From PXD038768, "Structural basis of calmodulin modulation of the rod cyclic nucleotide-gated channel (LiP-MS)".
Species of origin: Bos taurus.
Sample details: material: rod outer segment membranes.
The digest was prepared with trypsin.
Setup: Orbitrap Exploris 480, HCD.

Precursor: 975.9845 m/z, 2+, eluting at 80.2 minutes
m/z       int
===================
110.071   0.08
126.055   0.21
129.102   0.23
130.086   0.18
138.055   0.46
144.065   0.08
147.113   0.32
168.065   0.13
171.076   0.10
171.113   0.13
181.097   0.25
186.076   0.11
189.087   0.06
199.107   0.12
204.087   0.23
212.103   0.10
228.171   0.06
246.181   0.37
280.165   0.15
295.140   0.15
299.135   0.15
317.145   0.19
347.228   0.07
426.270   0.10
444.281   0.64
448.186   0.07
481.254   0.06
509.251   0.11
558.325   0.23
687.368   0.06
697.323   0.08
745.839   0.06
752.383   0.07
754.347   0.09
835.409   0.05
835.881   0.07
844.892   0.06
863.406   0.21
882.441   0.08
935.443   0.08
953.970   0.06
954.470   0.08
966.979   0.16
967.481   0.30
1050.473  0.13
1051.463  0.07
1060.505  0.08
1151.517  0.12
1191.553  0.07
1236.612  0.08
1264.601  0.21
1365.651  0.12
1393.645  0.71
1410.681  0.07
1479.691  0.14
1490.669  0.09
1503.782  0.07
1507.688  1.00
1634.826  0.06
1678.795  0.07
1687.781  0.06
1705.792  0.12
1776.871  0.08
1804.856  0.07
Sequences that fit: {"STQMSMIRDTLENPTVK": 0.99}
Mods: none | Chemical formula: C80H139N23O29S2 | Precursor error: -0.3 ppm | Bonds covered: 12 of 16
Peak identities:
  129.102 y1-H2O
  130.086 y1-NH3
  147.113 y1
  171.076 b2-H2O
  171.113 internal PT-CO
  181.097 internal PT-H2O
  189.087 b2
  199.107 internal PT
  212.103 internal NP
  228.171 y2-H2O
  246.181 y2
  299.135 b3-H2O
  317.145 b3
  347.228 y3
  426.270 y4-H2O
  444.281 y4
  448.186 b4
  558.325 y5
  687.368 y6
  697.323 b12²⁺
  745.839 b13-NH3²⁺
  754.347 b13²⁺
  844.892 b15-NH3²⁺
  935.443 b8
  966.979 prec-H2O²⁺
  967.481 prec-H2O²⁺ iso1
  1050.473 b9
  1151.517 b10
  1236.612 a11
  1264.601 b11
  1365.651 a12
  1393.645 b12
  1479.691 a13
  1490.669 b13-NH3
  1503.782 y13
  1507.688 b13
  1634.826 y14
  1687.781 b15-H2O
  1705.792 b15
  1776.871 a16
  1804.856 b16